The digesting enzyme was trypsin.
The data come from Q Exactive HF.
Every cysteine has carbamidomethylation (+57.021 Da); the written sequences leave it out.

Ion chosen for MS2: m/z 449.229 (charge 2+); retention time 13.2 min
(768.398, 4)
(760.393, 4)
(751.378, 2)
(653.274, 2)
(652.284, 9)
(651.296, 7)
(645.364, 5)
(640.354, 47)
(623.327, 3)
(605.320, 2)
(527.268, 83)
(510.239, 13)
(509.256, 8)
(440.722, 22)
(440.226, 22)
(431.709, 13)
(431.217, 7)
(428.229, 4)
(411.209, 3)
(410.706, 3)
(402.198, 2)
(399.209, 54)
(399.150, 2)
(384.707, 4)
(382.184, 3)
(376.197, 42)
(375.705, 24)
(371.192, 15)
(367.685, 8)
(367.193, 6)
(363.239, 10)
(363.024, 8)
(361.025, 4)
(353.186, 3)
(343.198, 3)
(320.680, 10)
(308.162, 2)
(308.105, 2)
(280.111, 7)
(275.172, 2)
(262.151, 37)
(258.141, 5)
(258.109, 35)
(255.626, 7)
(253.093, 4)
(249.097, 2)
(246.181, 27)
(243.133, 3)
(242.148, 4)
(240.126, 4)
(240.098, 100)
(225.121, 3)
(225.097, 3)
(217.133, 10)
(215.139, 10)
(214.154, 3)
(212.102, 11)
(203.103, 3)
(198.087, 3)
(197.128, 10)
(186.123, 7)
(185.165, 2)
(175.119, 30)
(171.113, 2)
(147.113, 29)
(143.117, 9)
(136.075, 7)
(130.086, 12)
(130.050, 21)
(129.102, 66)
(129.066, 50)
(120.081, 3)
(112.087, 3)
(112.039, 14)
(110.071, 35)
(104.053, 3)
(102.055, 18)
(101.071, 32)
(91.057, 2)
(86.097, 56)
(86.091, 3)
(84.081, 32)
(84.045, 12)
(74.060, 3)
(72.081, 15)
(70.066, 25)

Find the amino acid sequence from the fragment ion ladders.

With m/z 449.229 and charge 2+, the precursor has a neutral mass of 896.443 Da.

y ions read from the C-terminal end; the starting point is water plus a proton (19.018):
y1 175.119: +156.101 = R
y2 262.151: +87.032 = S
y3 399.209: +137.058 = H
y4 527.268: +128.059 = Q
y5 640.354: +113.086 = L/I
The whole peptide (MH+) lies 257.10 above the last y ion, matching a gap that could be A + W, or C(+57.02) + P, or E + Q

Starting from a proton (1.007), the b series reads from the N-terminus:
b1 130.050: +129.043 = a mass that would fit E
b2 258.109: +128.059 = Q
b3 371.192: +113.083 = L/I

These steps get as far as [129.043 Da]QLQHSR, leaving the gaps open. Each L may be isoleucine.

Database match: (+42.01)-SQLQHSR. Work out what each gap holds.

129.043 = (+42.01)-S (calculated 129.043)
Its calculated mass is 896.446 Da, and the precursor gives 896.443.

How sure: very high
Peak assignments: 175.12: y1 +R; 262.15: y2 +S; 399.21: y3 +H; 527.27: y4 +Q; 640.35: y5 +L; 320.68: y5^2; 384.71: y6^2 +Q; 130.05: b1 +(+42.01)-S; 258.11: b2 +Q; 371.19: b3 +L; 382.18: y3-NH3; 509.26: y4-H2O; 510.24: y4-NH3; 255.63: y4-NH3^2; 623.33: y5-NH3; 751.38: y6-NH3; 375.71: y6-H2O^2; 376.20: y6-NH3^2; 240.10: b2-H2O; 102.06: a1; 343.20: a3; 440.23: prec-H2O^2; 214.15: int(QL-CO); 225.10: int(HS); 242.15: int(QL); 84.05: Q-NH3 immonium; 86.10: L/I immonium; 101.07: Q immonium; 110.07: H immonium; 112.09: R-NH3 immonium